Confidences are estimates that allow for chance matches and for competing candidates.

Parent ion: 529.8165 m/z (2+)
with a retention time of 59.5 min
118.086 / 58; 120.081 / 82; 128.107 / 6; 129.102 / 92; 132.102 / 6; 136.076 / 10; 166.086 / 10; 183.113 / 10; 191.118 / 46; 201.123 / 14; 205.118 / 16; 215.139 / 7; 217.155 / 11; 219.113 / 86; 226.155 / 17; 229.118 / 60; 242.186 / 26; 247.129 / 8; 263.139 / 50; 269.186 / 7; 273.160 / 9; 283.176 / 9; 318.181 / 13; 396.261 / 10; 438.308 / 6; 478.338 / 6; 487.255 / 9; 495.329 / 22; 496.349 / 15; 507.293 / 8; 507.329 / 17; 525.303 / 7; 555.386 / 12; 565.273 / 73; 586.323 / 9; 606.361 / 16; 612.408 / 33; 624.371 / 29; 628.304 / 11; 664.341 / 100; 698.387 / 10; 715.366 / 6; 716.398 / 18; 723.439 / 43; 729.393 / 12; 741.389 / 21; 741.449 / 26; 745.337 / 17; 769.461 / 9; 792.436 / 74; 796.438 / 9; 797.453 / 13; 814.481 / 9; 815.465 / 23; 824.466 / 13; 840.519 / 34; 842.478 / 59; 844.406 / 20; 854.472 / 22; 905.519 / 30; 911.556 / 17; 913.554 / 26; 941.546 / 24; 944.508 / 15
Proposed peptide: FAVEGPKLVV
Match confidence: very strong, 99%
Molecular formula: C51H83N11O13
Calculated monoisotopic mass: 1057.6172 Da
Matched intensity: 40%
Protein: Albumin (ALB, P02769)
Location: 591-600
Taxon: Bos taurus
Observed mass: 1057.618 Da
Interpreted peaks: 118.09 is y1, 120.08 is imm(F), 191.12 is a2, 217.16 is y2, 219.11 is b2, 283.18 is int. GPK, 318.18 is b3, 396.26 is int. GPKL, 438.31 is int. PKLV, 555.39 is y5, 612.41 is y6, 723.44 is y7-18, 729.39 is b7, 741.45 is y7, 814.48 is a8, 824.47 is b8-18, 840.52 is y8, 842.48 is b8, 911.56 is y9, 913.55 is a9, 941.55 is b9

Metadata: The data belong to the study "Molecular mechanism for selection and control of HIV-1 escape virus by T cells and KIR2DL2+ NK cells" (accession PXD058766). The study's record names Homo sapiens and Human immunodeficiency virus 1. Experimental condition: strain: CD4.221-C*12:02; material: B lymphoblastoid cells; treatment: HIV-1 NL4-3 PolV472A infection; genotype: virus Pol V472A mutant; time: 3 days post infection; extract: HLA class I peptides (W6/32 immunoprecipitation); fraction: odd fraction pool. The peptides were not produced by a protease digestion step. Spectra were acquired on Q Exactive HF.